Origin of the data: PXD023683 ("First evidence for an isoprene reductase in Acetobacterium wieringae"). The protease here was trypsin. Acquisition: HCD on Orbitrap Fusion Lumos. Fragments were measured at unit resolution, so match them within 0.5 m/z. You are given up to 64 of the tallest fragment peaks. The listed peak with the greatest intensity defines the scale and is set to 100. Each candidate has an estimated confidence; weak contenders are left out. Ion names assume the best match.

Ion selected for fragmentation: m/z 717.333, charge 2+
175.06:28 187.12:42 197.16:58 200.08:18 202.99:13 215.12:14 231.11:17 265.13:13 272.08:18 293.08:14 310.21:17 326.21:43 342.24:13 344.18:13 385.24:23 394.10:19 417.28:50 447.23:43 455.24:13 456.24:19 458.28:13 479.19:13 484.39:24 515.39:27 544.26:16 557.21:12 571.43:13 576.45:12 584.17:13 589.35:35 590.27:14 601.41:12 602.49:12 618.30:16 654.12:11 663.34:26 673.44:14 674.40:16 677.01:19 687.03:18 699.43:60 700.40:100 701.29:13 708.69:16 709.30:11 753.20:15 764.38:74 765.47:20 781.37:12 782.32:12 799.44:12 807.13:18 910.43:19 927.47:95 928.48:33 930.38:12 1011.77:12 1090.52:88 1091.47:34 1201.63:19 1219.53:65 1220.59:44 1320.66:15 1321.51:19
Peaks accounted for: {"927.47": "y7", "1090.52": "y8", "764.38": "y6", "1219.53": "y9", "197.16": "b2-H2O", "1220.59": "y9 M+1", "326.21": "b3-H2O", "447.23": "y3", "187.12": "a2", "1091.47": "y8 M+1", "928.48": "y7 M+1", "663.34": "y5", "765.47": "y6 M+1", "910.43": "y7-NH3", "310.21": "y2", "1320.66": "y10", "215.12": "b2", "344.18": "b3", "479.19": "a4", "576.45": "y4"}
Proposed sequence: LTEYYTSEHYK, almost certain, 99%
PTMs: none | Chemical formula: C66H92N14O22 | Bonds covered: 9 of 10 | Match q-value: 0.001 | Neutral mass: 1432.651 Da | Stretches of unproven order: Y10-K11